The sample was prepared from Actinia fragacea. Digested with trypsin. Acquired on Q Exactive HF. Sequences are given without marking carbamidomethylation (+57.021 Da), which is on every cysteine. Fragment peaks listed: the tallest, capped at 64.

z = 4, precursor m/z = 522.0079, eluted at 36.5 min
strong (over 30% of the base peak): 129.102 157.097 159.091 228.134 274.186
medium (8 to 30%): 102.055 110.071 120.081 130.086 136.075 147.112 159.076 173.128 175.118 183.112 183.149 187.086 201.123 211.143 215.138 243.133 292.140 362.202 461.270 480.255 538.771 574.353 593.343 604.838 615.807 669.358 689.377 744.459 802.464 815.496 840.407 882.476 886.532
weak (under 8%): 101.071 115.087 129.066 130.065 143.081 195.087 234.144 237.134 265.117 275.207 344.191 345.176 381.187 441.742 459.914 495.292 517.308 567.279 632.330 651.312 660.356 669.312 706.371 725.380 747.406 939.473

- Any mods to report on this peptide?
  No reportable modification.

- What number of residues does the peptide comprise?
  17 amino acid residues.

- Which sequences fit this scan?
  KTYEFWPGHVDTEGYKK
Estimated confidence: confident, 99%

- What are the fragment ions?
  102.055 is immonium E, 110.071 is immonium H, 120.081 is immonium F, 129.102 is y1-H2O, 130.086 is y1-NH3, 136.075 is immonium Y, 147.112 is y1, 159.091 is immonium W, 275.207 is y2, 292.140 is internal PGH, 495.292 is y4, 538.771 is y9^2+, 567.279 is y10^2+, 615.807 is y11^2+, 651.312 is b5-H2O, 725.380 is y6, 840.407 is y7, 939.473 is y8
Probably mixed in: GVAAGLLVQSK (2+, m/z 521.82): 157.097 is b2, 228.134 is b3, 234.144 is y2, 362.202 is y3, 461.270 is y4, 574.353 is y5, 744.459 is y7, 815.496 is y8, 886.532 is y9